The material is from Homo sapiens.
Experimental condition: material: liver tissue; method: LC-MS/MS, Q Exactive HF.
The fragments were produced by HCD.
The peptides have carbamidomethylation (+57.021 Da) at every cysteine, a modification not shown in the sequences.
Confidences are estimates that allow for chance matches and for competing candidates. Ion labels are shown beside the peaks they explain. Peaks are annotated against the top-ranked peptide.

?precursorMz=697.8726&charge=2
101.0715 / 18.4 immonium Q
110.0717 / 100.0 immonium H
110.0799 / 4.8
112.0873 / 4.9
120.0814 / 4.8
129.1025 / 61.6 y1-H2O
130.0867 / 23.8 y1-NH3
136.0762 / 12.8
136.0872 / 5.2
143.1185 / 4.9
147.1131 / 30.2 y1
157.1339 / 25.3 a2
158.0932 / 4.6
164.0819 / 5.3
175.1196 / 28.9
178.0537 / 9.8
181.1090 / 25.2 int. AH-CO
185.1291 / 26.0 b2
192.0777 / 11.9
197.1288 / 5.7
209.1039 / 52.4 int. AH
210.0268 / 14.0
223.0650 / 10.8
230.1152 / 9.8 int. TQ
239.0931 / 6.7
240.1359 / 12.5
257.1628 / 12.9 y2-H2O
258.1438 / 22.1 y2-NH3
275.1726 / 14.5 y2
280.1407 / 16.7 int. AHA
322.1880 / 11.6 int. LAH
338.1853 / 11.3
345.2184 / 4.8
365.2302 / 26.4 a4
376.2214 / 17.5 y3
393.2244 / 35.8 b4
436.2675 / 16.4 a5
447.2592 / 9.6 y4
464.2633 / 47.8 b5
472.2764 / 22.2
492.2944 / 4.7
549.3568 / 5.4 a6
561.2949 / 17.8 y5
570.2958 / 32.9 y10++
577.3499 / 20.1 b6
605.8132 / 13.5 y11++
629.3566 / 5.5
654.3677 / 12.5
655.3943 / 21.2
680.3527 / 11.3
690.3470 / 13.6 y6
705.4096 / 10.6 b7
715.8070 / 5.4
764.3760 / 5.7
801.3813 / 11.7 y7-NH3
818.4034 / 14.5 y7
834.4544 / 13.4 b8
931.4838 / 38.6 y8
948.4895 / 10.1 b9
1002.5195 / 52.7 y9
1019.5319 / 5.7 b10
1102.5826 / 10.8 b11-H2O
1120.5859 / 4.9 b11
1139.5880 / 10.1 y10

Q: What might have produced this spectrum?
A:
#1 ALAHALQENATQK - 99%

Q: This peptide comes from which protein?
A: General vesicular transport factor p115 (USO1, O60763), residues 443 to 455.

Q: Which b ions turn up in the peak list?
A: b2, b4, b5, b6, b7, b8, b9, b10 and b11.

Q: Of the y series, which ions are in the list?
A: y1, y2, y3, y4, y5, y6, y7, y8, y9, y10 and y11.

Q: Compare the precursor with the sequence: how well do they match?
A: -0.5 ppm, based on a calculated m/z of 697.8730.